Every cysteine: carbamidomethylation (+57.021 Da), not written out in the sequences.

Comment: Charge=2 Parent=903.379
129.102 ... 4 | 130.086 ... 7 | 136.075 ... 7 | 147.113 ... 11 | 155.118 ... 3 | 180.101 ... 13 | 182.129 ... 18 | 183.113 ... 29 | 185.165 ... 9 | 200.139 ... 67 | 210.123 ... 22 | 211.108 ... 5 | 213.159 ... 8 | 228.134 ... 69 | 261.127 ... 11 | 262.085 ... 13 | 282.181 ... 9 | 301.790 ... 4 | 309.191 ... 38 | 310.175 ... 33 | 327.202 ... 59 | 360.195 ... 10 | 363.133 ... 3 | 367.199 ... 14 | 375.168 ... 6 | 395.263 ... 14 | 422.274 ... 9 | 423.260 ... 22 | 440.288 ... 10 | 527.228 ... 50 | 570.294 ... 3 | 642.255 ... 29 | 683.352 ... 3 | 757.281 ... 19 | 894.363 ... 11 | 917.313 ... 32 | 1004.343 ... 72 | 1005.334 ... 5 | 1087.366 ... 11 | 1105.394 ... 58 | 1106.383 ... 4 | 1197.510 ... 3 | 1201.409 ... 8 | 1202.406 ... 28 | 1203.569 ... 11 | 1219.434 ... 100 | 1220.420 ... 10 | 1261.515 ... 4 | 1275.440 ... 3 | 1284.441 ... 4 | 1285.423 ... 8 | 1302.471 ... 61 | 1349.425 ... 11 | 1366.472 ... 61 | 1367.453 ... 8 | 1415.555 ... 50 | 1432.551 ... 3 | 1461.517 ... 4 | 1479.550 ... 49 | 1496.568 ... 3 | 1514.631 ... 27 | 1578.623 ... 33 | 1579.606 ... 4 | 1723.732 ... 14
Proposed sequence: QVVIM[Oxidation]NTSCDDCGYK (prob. 99%)
Calculated mass: 1804.7430 Da; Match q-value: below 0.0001; Protein match: Zinc finger ZPR1-type domain-containing protein (SMACR_06257, A0A8S8ZHM8); Location: 348-362; Taxon: Sordaria macrospora; Observed mass: 1804.743 Da
Annotation:
129.102	y1-H2O
130.086	y1-NH3
136.075	imm Y
147.113	y1
185.165	internal-VI-CO
200.139	a2
210.123	b2-H2O
211.108	b2-NH3
213.159	internal-VI
228.134	b2
261.127	internal-IM[Oxidation]
262.085	internal-M[Oxidation]N
309.191	b3-H2O
310.175	y2
327.202	b3
360.195	internal-VIM[Oxidation]
363.133	internal-M[Oxidation]NT
367.199	y3
375.168	internal-IM[Oxidation]N
422.274	b4-H2O
423.260	b4-NH3
440.288	b4
527.228	y4
570.294	b5-NH3
642.255	y5
683.352	b6-H2O
757.281	y6
917.313	y7
1004.343	y8
1105.394	y9
1202.406	y10-NH3
1219.434	y10
1261.515	b11-H2O
1302.471	y11-CH4SO
1366.472	y11
1415.555	y12-CH4SO
1479.550	y12
1496.568	b13
1514.631	y13-CH4SO
1578.623	y13

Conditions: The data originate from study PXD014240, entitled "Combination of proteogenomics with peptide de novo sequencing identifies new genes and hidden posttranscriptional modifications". Organism of origin: Sordaria macrospora. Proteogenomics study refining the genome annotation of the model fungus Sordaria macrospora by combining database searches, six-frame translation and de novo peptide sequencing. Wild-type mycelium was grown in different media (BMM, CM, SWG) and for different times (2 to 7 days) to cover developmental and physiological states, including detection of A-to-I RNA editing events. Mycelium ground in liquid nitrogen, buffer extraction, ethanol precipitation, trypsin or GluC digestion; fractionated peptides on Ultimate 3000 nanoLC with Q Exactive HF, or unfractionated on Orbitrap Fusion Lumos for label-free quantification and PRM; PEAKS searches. Conditions of this sample: strain: R19027 (wild type); genotype: wild type; genome: PRJNA391581; material: mycelium; time: 7 days; medium: BMM liquid medium; method: trypsin digestion, pH 8. Enzymatic digestion was performed using trypsin.